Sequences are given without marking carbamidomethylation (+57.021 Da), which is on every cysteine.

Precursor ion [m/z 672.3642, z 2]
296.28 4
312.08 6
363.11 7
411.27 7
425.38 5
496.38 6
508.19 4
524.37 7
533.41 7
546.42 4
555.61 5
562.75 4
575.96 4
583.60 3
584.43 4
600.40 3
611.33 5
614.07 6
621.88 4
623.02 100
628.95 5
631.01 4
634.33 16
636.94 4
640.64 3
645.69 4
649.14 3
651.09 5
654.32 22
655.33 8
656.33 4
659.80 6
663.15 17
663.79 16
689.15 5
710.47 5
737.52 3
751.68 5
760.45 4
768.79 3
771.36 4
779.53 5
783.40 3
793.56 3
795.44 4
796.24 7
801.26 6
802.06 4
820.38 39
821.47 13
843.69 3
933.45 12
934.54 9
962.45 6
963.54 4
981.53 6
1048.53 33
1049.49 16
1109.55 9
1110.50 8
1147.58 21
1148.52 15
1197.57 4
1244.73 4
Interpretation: VPVDIWTGITDK (prob. 0.99)
Chemical formula: C62H98N14O19
Monoisotopic mass: 1342.7133 Da
Explained intensity: 61%
Cleavages seen: 9 of 11
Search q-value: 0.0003
Organism: Ceratopteris richardii
Order not shown by the fragments: G8-I9, T10-D11
Assigned peaks: 363.11 -> y(3); 533.41 -> y(5); 634.33 -> y(6); 820.38 -> y(7); 933.45 -> y(8); 1048.53 -> y(9); 1147.58 -> y(10); 1244.73 -> y(11); 623.02 -> y(11)²⁺; 296.28 -> b(3); 411.27 -> b(4); 524.37 -> b(5); 710.47 -> b(6); 981.53 -> b(9); 1197.57 -> b(11); 496.38 -> a(5); 783.40 -> a(7); 663.15 -> p-H2O²⁺; 821.47 -> y(7)+i; 934.54 -> y(8)+i; 1049.49 -> y(9)+i; 1148.52 -> y(10)+i

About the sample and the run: The sample was obtained from Ceratopteris richardii. Recorded for this sample: run type: fraction series; material: frond extract; extract: native extract, size exclusion chromatography. Cleaved with trypsin. Instrument for these spectra: Orbitrap Fusion. The fragment scans are low resolution (about ±0.5 m/z).